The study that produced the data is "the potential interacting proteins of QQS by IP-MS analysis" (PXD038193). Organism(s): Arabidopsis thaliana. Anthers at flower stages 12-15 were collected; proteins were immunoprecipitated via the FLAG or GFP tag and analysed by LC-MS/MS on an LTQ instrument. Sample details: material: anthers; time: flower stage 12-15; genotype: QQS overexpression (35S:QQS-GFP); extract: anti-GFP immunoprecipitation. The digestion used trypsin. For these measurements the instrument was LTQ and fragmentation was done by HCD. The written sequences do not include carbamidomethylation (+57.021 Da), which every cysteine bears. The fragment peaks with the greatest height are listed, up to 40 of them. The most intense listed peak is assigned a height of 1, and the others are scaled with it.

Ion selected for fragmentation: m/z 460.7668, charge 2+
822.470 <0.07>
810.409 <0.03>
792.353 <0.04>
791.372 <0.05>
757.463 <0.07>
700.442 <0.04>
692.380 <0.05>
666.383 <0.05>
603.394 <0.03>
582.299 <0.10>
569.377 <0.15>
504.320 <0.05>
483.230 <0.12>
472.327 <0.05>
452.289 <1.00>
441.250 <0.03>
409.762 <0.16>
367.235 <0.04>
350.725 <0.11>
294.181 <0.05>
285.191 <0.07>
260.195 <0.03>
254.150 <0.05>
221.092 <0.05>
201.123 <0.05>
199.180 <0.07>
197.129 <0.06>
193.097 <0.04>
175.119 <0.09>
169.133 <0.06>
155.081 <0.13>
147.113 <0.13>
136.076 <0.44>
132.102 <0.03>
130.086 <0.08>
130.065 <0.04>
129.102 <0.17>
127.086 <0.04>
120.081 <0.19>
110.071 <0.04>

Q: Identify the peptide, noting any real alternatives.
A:
1. YGPVMLLK, probability 99%

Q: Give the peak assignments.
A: 136.076 -> imm Y, 129.102 -> y1-H2O, 147.113 -> y1, 350.725 -> y6++, 130.086 -> y1-NH3, 757.463 -> y7, 504.320 -> y4, 254.150 -> internal GPV, 221.092 -> b2, 193.097 -> a2, 700.442 -> y6, 441.250 -> internal PVML, 603.394 -> y5, 260.195 -> y2

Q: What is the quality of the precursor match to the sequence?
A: The computed m/z is 460.7673; the error is therefore -1.2 ppm.

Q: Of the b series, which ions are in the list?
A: b2.